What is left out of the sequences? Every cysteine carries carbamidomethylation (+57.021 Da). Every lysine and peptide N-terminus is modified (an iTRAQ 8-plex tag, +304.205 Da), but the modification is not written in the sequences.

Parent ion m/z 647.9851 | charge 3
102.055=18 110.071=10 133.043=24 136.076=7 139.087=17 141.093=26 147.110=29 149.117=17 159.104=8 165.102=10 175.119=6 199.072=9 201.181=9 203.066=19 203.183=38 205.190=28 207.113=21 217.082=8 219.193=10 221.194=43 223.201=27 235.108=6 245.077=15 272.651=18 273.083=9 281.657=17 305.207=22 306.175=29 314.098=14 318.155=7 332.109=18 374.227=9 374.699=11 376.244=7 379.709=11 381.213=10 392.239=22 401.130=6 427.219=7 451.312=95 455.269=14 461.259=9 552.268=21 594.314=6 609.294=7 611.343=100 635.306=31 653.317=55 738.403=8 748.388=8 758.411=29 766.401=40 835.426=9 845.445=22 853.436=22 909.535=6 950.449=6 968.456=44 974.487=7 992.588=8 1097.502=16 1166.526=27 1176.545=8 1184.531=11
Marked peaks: {"imm(E)": 102.055, "imm(C(cam))": 133.043, "internal ES-H2O": 199.072, "internal SD": 203.066, "internal ES": 217.082, "internal DE": 245.077, "y2²⁺": 306.175, "y3²⁺": 379.709, "b1": 392.239, "y1": 451.312, "b2": 552.268, "y2-NH3": 594.314, "y2": 611.343, "b3-H2O": 635.306, "b3": 653.317, "a4": 738.403, "b4-H2O": 748.388, "y3": 758.411, "b4": 766.401, "b5-H2O": 835.426, "y4": 845.445, "b5": 853.436, "b6-H2O": 950.449, "b6": 968.456, "y5": 974.487, "b7": 1097.502, "b8-H2O": 1166.526, "y7": 1176.545, "b8": 1184.531}
Assignment: SCTLSDESFCK (confidence 99%)
PTMs: only the fixed ones | Elemental formula: C67[13C]14H132N20[15N]2O28S2 | Calculated mass: 1940.9433 Da | Matched intensity: 58% | Backbone bonds with an ion: 10 of 10 | Source protein: Uncharacterized protein (C7M84_008171, A0A3R7MZJ7) | Residues: 286-296 | Organism: Penaeus vannamei | Peptide ends: one end was not made by the enzyme | Stretches of unproven order: none

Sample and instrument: This sample is of Penaeus vannamei origin. Sample details: material: hepatopancreas; treatment: white spot syndrome virus infection; time: 12 h post infection. The protease here was trypsin. The spectra were recorded on Q Exactive HF.